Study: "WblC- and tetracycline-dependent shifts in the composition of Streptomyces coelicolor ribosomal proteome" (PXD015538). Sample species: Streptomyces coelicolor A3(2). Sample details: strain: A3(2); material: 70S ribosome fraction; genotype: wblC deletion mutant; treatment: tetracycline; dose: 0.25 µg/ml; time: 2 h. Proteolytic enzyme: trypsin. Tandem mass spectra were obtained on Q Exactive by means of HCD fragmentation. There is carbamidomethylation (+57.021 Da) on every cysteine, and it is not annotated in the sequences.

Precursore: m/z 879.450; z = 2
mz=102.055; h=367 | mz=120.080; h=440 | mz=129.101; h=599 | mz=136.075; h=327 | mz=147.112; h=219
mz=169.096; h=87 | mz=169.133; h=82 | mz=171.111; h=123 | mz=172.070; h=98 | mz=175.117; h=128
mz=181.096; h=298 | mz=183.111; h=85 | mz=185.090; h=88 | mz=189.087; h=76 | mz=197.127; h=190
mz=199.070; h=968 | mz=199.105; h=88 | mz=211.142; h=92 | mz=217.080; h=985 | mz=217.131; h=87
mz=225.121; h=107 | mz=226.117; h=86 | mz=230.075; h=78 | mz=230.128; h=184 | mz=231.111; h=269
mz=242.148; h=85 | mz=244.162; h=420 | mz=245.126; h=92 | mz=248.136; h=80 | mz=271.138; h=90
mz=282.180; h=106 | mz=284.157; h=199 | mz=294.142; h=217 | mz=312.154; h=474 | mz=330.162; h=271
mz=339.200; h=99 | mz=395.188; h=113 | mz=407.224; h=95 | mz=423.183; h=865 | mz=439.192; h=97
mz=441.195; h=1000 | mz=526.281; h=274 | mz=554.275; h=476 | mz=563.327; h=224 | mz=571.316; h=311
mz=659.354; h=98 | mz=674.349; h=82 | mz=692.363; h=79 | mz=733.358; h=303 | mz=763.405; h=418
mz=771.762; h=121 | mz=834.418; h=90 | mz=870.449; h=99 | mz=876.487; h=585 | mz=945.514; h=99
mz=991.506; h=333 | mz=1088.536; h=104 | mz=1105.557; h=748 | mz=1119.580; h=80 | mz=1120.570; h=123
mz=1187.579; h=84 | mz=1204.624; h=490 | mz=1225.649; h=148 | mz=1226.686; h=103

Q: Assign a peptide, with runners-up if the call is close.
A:
  [Gln->pyro-Glu]-QLSEIVNDLAERYPK, probability 99%

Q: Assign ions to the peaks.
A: 102.06 [imm E], 129.10 [y1-H2O+], 136.08 [imm Y], 147.11 [y1+], 189.09 [SE-CO internal], 197.13 [a2+], 199.07 [SE-H2O internal], 217.08 [SE internal], 225.12 [b2+], 230.08 [ND internal], 244.16 [y2+], 284.16 [a3+], 294.14 [b3-H2O+], 312.15 [b3+], 330.16 [LSE internal], 407.22 [y3+], 423.18 [b4-H2O+], 441.20 [b4+], 526.28 [a5+], 554.28 [b5+], 563.33 [y4+], 659.35 [y11++], 674.35 [y5-H2O+], 692.36 [y5+], 763.41 [y6+], 870.45 [precursor-H2O++], 876.49 [y7+], 991.51 [y8+], 1088.54 [y9-NH3+], 1105.56 [y9+], 1187.58 [y10-NH3+], 1204.62 [y10+]